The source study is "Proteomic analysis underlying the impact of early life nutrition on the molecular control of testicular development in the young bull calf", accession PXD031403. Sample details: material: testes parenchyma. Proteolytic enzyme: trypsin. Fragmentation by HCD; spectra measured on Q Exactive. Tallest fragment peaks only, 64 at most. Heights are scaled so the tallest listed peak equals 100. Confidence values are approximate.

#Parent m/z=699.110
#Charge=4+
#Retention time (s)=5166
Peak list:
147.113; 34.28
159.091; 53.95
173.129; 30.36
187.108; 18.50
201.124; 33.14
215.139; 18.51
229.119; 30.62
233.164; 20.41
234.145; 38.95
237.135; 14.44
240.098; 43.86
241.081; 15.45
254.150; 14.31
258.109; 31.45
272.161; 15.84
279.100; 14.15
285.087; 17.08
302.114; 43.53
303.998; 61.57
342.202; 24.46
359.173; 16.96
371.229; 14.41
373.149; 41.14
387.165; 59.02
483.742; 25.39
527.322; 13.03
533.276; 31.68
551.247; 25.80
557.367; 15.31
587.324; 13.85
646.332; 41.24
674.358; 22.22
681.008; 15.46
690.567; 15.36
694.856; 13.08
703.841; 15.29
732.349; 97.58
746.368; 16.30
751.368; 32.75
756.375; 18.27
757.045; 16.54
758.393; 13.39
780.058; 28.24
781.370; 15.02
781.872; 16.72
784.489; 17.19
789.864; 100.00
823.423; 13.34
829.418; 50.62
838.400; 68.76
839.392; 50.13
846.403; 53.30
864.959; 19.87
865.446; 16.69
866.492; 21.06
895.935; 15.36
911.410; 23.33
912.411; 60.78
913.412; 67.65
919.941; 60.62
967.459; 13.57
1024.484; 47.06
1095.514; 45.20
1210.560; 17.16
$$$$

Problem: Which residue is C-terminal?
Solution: Lysine, written K.

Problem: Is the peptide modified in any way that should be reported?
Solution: None.

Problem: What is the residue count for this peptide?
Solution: The peptide is 25 residues long.

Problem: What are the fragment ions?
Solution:
147.11 → y(1)
829.42 → y(7)
483.74 → y(8) 2+
533.28 → y(9) 2+
746.37 → y(13) 2+
781.87 → y(14) 2+
839.39 → y(15) 2+
895.94 → y(16) 2+
681.01 → y(18) 3+
756.38 → y(20) 3+
780.06 → y(21) 3+
527.32 → b(5)
866.49 → b(8)
864.96 → b(16) 2+
187.11 → a(2)
694.86 → parent-NH3 4+
159.09 → immonium W

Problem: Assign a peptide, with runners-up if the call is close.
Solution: VDIKAPEIHLDAPDVDVHGPDWNLK - 99%
Probably mixed in: WDAWSSLGDMTK (2+, m/z 698.81): b(2) 302.11, b(3) 373.15, y(5) 551.25, y(7) 751.37, y(8) 838.40, y(10) 1095.51